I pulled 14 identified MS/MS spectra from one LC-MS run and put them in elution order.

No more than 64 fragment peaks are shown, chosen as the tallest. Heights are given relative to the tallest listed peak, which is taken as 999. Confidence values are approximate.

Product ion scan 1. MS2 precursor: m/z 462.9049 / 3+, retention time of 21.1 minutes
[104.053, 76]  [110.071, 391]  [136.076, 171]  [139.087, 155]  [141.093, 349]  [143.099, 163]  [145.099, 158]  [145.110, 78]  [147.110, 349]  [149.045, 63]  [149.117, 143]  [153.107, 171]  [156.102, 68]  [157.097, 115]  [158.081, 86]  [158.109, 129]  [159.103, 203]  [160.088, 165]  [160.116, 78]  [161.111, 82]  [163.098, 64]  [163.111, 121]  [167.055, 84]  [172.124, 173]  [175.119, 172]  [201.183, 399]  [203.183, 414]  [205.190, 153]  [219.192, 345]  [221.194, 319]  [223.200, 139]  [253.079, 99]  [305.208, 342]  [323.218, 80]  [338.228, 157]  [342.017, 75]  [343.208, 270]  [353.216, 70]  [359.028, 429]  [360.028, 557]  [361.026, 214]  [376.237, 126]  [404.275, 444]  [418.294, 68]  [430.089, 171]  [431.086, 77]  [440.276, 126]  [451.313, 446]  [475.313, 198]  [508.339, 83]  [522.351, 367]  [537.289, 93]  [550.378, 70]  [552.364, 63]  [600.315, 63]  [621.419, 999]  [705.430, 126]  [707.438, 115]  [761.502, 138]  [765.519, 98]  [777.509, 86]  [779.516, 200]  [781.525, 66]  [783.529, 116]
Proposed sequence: (itraq8)-YSTMAADPAR
Confidence: 90%
Calculated mass: 1385.6916 Da
Bond coverage: 3 of 9
Observed mass: 1385.693 Da
Peak assignments: 343.208 y3, 175.119 y1, 136.076 immonium Y, 440.276 a1, 537.289 b2-H2O, 104.053 immonium M, 600.315 y6

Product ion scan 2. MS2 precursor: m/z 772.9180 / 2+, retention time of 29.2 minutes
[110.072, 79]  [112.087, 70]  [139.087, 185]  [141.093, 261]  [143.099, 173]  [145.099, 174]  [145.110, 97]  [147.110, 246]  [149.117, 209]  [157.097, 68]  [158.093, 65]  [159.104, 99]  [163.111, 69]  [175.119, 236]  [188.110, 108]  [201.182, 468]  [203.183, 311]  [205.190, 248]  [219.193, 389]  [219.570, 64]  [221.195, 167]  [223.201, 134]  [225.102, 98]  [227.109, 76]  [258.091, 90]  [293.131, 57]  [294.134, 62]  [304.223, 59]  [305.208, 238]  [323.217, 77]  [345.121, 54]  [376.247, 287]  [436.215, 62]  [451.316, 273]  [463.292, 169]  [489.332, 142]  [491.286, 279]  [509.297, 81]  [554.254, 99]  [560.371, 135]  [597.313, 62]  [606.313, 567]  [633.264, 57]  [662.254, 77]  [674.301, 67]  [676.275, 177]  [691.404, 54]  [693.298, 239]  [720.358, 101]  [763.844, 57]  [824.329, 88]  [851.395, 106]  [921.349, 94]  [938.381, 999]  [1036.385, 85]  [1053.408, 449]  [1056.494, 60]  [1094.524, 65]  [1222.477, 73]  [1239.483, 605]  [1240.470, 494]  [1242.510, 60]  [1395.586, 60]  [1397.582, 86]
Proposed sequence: (itraq8)-ALAMC(cam)QDK(itraq8)
Confidence: 90%
Calculated mass: 1543.8312 Da
Bond coverage: 5 of 7
Taxon: Penaeus vannamei
Observed mass: 1543.821 Da
Peak assignments: 376.247 b1, 451.316 y1, 489.332 b2, 560.371 b3, 1094.524 b7, 1056.494 y6, 691.404 b4

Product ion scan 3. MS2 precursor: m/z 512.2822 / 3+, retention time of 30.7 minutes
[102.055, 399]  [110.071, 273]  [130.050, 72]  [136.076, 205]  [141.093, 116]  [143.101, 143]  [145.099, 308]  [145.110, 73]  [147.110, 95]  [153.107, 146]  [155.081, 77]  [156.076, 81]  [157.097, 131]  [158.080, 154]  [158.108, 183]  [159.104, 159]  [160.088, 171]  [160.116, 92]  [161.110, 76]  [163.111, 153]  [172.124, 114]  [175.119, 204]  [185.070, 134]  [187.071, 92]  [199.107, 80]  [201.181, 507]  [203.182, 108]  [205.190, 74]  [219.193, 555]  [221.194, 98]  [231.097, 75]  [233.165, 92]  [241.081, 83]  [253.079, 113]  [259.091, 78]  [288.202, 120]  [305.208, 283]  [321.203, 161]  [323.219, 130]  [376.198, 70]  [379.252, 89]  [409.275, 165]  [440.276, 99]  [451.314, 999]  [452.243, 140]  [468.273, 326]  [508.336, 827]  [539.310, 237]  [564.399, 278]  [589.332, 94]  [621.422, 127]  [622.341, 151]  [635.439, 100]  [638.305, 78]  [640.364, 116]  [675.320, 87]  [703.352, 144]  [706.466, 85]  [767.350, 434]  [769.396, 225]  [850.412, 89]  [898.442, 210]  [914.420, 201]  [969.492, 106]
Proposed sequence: (itraq8)-M(ox)EGEFIGK(itraq8)
Confidence: 99%
Calculated mass: 1533.8322 Da
Bond coverage: 6 of 7
Observed mass: 1533.825 Da
Peak assignments: 451.314 y1, 508.336 y2, 767.350 b4, 102.055 immonium E, 305.208 tag ion, 914.420 b5, 703.352 b4-CH4SO, 452.243 b1, 621.422 y3, 638.305 b3

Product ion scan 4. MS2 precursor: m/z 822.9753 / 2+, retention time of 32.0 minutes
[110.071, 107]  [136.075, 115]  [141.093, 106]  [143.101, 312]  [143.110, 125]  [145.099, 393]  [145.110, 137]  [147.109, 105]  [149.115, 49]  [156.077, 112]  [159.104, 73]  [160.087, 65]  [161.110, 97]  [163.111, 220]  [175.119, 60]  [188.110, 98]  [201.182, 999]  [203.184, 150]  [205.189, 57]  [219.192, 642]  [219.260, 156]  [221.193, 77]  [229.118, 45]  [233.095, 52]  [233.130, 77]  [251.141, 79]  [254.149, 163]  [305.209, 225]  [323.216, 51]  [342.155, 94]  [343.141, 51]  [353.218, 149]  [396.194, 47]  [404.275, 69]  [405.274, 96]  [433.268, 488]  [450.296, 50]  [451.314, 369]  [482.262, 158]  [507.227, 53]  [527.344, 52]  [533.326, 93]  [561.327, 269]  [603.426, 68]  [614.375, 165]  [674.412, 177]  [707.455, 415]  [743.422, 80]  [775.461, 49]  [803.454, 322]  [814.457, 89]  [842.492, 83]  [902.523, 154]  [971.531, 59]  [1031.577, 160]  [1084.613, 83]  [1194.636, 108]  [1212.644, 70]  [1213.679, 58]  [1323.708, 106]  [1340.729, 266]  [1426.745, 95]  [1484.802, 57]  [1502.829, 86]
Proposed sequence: (itraq8)-QQLEVEYK(itraq8)
Confidence: 99%
Calculated mass: 1643.9344 Da
Bond coverage: 7 of 7
Observed mass: 1643.936 Da
Peak assignments: 433.268 b1, 451.314 y1, 803.454 b4, 561.327 b2, 674.412 b3, 614.375 y2, 1031.577 b6, 902.523 b5, 136.075 immonium Y, 1194.636 b7, 405.274 a1, 533.326 a2, 814.457 parent-NH3^2, 842.492 y4, 1084.613 y6, 743.422 y3, 971.531 y5, 775.461 a4

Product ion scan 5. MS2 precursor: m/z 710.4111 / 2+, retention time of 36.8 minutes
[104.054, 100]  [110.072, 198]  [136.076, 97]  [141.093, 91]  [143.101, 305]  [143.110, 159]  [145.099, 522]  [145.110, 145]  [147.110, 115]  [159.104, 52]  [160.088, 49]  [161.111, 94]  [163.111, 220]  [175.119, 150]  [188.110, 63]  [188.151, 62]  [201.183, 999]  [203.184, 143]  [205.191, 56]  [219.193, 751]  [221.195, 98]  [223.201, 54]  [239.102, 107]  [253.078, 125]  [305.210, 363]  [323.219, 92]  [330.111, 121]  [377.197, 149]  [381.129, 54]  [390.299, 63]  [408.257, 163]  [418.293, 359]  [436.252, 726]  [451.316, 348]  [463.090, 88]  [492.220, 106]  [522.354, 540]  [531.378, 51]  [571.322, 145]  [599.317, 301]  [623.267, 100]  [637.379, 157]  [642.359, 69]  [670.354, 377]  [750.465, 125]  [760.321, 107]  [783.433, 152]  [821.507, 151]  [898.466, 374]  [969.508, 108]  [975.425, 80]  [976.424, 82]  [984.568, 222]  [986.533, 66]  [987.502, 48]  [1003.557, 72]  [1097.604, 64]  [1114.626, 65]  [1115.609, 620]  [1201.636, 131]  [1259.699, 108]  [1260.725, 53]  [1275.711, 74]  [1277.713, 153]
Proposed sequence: (itraq8)-MYALDAK(itraq8)
Confidence: 99%
Calculated mass: 1418.8053 Da
Bond coverage: 6 of 6
Taxon: Penaeus vannamei
Observed mass: 1418.808 Da
Peak assignments: 436.252 b1, 522.354 y2, 670.354 b3, 898.466 b5, 305.210 tag ion, 451.316 y1, 599.317 b2, 984.568 y6, 408.257 a1, 637.379 y3, 783.433 b4, 821.507 y5, 571.322 a2, 750.465 y4, 969.508 b6, 104.054 immonium M, 136.076 immonium Y, 642.359 a3

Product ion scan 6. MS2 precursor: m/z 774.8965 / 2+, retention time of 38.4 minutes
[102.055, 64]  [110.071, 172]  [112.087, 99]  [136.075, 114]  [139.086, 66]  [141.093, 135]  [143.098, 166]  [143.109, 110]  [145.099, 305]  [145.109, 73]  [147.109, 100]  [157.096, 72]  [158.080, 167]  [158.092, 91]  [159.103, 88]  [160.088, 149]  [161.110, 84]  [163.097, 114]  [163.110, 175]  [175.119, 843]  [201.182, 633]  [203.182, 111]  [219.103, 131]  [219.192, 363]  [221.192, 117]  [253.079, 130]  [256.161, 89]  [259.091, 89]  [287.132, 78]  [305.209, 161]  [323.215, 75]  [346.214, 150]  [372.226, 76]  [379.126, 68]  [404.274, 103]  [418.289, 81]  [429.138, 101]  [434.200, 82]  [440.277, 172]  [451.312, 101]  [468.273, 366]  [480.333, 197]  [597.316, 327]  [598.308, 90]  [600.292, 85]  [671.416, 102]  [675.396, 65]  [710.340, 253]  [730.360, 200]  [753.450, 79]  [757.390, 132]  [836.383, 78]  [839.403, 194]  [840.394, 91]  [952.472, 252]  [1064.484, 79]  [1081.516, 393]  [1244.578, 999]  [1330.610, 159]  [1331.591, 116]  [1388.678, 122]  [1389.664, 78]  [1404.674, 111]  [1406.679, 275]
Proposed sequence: (itraq8)-YEIESTAFER
Confidence: 99%
Calculated mass: 1547.7774 Da
Bond coverage: 5 of 9
Observed mass: 1547.778 Da
Peak assignments: 175.119 y1, 1081.516 y9, 468.273 b1, 597.316 b2, 710.340 y6, 952.472 y8, 839.403 y7, 440.277 a1, 136.075 immonium Y, 112.087 immonium R-NH3, 158.092 y1-NH3, 434.200 y3-NH3, 1064.484 y9-NH3, 287.132 y2-NH3, 102.055 immonium E

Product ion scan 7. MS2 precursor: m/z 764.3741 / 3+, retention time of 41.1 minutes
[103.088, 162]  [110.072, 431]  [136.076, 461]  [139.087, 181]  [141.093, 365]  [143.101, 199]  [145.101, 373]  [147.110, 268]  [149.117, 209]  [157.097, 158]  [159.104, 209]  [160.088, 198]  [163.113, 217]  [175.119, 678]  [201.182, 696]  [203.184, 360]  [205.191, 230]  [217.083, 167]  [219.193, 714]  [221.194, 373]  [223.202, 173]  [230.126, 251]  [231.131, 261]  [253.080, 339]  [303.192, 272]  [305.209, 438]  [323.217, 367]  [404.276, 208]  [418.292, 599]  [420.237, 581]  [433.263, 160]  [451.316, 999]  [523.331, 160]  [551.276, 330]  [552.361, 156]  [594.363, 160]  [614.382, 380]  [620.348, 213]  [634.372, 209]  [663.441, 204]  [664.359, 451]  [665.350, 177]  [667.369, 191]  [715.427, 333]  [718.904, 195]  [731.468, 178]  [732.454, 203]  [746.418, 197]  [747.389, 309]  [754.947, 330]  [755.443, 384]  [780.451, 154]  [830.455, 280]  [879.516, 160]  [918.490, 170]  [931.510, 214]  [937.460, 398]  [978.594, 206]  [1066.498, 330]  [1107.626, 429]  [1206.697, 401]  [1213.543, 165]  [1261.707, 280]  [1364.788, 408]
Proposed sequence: (itraq8)-DMLTGDEM(ox)FTDTYK(itraq8)
Confidence: 99%
Calculated mass: 2290.0959 Da
Bond coverage: 11 of 13
Observed mass: 2290.100 Da
Peak assignments: 451.316 y1, 420.237 b1, 136.076 immonium Y, 664.359 b3, 305.209 tag ion, 937.460 b6, 614.382 y2, 715.427 y3, 1066.498 b7, 551.276 b2, 747.389 b4-H2O, 830.455 y4, 931.510 y5, 1213.543 b8

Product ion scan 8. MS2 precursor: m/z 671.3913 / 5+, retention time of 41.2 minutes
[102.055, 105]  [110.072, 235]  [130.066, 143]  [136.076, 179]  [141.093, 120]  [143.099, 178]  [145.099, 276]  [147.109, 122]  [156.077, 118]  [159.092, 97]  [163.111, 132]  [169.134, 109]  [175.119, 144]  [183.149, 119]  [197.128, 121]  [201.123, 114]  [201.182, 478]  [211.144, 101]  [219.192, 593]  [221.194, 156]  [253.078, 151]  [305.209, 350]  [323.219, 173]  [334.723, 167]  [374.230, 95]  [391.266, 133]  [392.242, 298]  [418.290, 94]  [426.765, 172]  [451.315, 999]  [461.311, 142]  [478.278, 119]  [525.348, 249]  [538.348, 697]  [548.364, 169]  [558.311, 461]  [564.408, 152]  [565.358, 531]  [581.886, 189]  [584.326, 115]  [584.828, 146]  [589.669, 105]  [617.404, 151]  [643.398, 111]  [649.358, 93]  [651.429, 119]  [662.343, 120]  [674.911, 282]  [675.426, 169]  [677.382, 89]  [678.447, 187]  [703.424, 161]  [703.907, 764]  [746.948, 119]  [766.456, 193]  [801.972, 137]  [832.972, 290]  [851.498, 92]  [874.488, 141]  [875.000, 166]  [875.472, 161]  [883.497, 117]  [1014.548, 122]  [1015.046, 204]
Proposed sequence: (itraq8)-SPQEEVK(itraq8)PVVGTTSISGGAELLNK(itraq8)
Confidence: 90%
Calculated mass: 3351.9018 Da
Bond coverage: 7 of 23
Taxon: Penaeus vannamei
Observed mass: 3351.920 Da
Peak assignments: 451.315 y1, 703.907 b7^2, 565.358 y2, 305.209 tag ion, 392.242 b1, 678.447 y3, 801.972 b9^2, 102.055 immonium E, 851.498 b10^2

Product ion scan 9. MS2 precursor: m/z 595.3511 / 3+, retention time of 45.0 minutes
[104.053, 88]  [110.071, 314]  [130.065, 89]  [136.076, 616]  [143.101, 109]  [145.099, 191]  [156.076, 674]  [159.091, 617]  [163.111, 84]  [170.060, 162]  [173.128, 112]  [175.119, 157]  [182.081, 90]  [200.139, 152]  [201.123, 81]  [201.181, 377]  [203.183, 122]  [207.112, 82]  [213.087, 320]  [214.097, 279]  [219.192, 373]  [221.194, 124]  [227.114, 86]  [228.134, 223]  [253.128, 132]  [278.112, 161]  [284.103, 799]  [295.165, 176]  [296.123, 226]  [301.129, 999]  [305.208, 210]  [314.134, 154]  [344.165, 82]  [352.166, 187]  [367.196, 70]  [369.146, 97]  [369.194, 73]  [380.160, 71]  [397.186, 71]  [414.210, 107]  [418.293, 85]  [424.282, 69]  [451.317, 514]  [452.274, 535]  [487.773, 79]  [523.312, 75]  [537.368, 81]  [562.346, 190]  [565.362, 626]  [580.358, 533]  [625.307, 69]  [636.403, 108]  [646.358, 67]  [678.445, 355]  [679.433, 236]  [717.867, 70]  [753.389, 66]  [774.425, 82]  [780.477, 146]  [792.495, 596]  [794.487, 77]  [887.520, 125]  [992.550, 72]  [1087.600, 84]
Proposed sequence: (itraq8)-FLLNPDTVEK(itraq8)
Confidence: 99%
Calculated mass: 1783.0341 Da
Bond coverage: 8 of 9
Taxon: Penaeus vannamei
Observed mass: 1783.031 Da
Peak assignments: 565.362 b2, 792.495 b4, 452.274 b1, 580.358 y2, 451.317 y1, 678.445 b3, 679.433 y3, 296.123 internal PDT-H2O, 562.346 y2-H2O, 314.134 internal PDT, 780.477 y4, 1087.600 b7-H2O, 537.368 a2, 487.773 y6-H2O^2, 992.550 y6, 424.282 a1

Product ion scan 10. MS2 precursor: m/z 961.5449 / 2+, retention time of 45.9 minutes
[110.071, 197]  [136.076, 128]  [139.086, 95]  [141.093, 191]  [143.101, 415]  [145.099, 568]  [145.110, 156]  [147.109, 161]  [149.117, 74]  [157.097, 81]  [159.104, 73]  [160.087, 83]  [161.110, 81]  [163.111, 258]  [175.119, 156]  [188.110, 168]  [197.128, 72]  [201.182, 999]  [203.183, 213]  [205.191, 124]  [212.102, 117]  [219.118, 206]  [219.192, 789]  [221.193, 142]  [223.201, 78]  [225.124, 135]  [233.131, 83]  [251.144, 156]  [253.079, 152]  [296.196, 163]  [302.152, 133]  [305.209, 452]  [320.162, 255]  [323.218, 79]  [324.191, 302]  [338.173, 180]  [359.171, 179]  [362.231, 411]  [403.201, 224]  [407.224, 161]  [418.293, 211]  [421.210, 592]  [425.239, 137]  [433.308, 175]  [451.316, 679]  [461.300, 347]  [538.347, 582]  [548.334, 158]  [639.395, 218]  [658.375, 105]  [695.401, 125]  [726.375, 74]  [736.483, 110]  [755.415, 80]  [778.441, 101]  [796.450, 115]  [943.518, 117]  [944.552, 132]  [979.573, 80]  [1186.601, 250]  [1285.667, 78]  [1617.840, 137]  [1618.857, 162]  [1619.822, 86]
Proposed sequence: (itraq8)-GVSFTFGADVVSK(itraq8)
Confidence: 99%
Calculated mass: 1921.0770 Da
Bond coverage: 10 of 12
Observed mass: 1921.075 Da
Peak assignments: 451.316 y1, 538.347 y2, 362.231 b1, 461.300 b2, 1186.601 b9, 433.308 a2, 548.334 b3, 695.401 b4, 943.518 b6, 796.450 b5, 736.483 y4, 778.441 b5-H2O, 979.573 y7, 1285.667 b10

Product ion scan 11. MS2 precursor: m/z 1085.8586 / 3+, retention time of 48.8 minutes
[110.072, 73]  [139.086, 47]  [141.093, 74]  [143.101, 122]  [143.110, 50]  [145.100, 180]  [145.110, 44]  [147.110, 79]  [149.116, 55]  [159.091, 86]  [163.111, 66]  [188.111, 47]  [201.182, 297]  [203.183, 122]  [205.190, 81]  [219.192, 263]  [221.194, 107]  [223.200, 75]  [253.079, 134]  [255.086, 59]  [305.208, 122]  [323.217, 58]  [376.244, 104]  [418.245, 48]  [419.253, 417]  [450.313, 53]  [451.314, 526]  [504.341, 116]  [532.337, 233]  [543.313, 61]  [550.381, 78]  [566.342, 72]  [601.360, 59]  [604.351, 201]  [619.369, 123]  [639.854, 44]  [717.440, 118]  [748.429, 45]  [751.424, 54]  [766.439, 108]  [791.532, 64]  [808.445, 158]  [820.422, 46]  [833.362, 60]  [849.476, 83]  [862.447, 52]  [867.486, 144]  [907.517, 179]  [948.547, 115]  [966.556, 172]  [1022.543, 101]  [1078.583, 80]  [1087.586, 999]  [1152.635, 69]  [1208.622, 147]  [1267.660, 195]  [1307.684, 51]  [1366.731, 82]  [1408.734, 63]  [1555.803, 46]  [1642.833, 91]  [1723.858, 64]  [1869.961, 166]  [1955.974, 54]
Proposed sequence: (itraq8)-THYGGPWGM(ox)NEDYATDYWLQVK(itraq8)
Confidence: 90%
Calculated mass: 3254.5593 Da
Bond coverage: 6 of 21
Taxon: Penaeus vannamei
Observed mass: 3254.554 Da
Peak assignments: 451.314 y1, 305.208 tag ion, 159.091 immonium W, 550.381 y2, 110.072 immonium H, 791.532 y4, 543.313 b2, 833.362 b12^2, 820.422 b5

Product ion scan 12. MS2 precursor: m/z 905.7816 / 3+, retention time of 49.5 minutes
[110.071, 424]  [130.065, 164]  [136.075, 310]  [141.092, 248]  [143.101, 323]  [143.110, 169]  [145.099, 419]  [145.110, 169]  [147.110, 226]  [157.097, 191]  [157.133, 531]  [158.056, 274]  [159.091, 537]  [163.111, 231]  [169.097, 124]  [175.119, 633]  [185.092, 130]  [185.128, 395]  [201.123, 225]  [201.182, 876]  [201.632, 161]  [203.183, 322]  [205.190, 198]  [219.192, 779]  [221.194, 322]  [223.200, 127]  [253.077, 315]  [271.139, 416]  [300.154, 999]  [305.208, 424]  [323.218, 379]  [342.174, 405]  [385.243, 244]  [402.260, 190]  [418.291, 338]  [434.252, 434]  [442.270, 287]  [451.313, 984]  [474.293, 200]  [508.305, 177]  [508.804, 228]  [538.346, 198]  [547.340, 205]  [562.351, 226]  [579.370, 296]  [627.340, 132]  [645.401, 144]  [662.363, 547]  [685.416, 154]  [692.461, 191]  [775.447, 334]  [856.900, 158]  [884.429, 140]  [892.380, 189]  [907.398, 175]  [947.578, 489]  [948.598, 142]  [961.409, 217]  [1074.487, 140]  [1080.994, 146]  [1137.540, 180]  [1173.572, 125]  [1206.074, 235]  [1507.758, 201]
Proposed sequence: (itraq8)-HLAGEIAQEWETLGEDDDARR
Confidence: 90%
Calculated mass: 2714.3203 Da
Bond coverage: 5 of 20
Taxon: Penaeus vannamei
Observed mass: 2714.323 Da
Peak assignments: 175.119 y1, 159.091 immonium W, 110.071 immonium H, 442.270 b1, 402.260 y3, 1137.540 y20^2, 201.632 y3^2, 1080.994 y19^2, 627.340 b9^2

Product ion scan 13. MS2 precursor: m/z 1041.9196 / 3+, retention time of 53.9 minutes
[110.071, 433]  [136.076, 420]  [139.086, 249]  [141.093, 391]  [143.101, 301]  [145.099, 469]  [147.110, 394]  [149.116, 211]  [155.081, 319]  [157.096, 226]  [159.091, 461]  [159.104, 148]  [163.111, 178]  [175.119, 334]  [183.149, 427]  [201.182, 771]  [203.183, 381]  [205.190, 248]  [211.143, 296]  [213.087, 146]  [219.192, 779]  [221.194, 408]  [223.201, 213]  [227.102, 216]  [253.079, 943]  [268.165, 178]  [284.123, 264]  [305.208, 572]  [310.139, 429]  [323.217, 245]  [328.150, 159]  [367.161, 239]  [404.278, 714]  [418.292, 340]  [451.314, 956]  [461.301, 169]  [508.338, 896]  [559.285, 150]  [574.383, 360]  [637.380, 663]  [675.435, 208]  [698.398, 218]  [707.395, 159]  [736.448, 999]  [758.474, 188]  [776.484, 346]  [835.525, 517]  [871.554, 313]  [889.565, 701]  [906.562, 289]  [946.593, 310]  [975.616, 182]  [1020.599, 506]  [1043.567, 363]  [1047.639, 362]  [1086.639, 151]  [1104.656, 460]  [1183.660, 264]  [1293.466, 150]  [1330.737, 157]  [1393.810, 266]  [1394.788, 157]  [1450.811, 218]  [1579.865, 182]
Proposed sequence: (itraq8)-VGITTIGTGPETIEGPLYNAVVEGK(itraq8)
Confidence: 99%
Calculated mass: 3122.7325 Da
Bond coverage: 21 of 24
Taxon: Penaeus vannamei
Observed mass: 3122.737 Da
Peak assignments: 736.448 y4, 451.314 y1, 508.338 y2, 404.278 b1, 889.565 b6, 637.380 y3, 835.525 y5, 1020.599 y7, 1104.656 b9, 310.139 internal PET-H2O, 183.149 internal PL-CO, 136.076 immonium Y, 1047.639 b8, 574.383 b3, 776.484 b5, 155.081 internal GP, 871.554 b6-H2O, 946.593 b7, 211.143 internal PL, 906.562 y6, 1393.810 y10, 284.123 internal GPE, 1183.660 y8, 1450.811 y11, 227.102 internal PE, 675.435 b4, 758.474 b5-H2O, 1579.865 y12, 268.165 internal GPL, 461.301 b2, 328.150 internal PET, 1330.737 b11, 1086.639 b9-H2O, 559.285 internal PLYNA

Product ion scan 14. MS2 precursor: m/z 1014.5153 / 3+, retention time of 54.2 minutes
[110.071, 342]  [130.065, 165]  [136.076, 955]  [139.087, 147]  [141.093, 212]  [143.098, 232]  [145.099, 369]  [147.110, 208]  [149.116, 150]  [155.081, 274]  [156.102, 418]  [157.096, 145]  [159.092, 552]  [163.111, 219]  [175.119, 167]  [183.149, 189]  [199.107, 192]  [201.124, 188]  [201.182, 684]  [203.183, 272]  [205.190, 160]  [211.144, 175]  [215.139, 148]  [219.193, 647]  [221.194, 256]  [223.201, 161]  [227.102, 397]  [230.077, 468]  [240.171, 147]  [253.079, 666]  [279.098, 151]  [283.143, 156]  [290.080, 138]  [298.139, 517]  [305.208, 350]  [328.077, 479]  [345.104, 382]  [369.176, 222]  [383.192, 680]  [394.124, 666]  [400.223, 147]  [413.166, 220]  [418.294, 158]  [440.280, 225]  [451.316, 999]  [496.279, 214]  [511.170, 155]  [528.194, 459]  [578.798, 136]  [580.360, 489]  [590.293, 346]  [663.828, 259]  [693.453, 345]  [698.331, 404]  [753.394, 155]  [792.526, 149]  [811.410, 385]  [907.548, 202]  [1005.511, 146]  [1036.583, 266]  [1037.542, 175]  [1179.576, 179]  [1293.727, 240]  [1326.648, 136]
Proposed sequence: (itraq8)-YDDLPEAAFYMQGSIEDVIEK(itraq8)
Confidence: 99%
Calculated mass: 3040.5201 Da
Bond coverage: 11 of 20
Observed mass: 3040.524 Da
Peak assignments: 451.316 y1, 136.076 immonium Y, 298.139 internal PEA, 580.360 y2, 698.331 b3, 811.410 b4, 693.453 y3, 1036.583 y6, 1293.727 y9, 440.280 a1, 369.176 internal PEAA, 907.548 y5, 1179.576 b8, 792.526 y4, 1326.648 b9

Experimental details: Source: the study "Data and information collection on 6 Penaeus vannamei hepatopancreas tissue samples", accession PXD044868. This sample is of Penaeus vannamei origin. Proteolysis: trypsin. The experiment used Q Exactive HF as its mass spectrometer.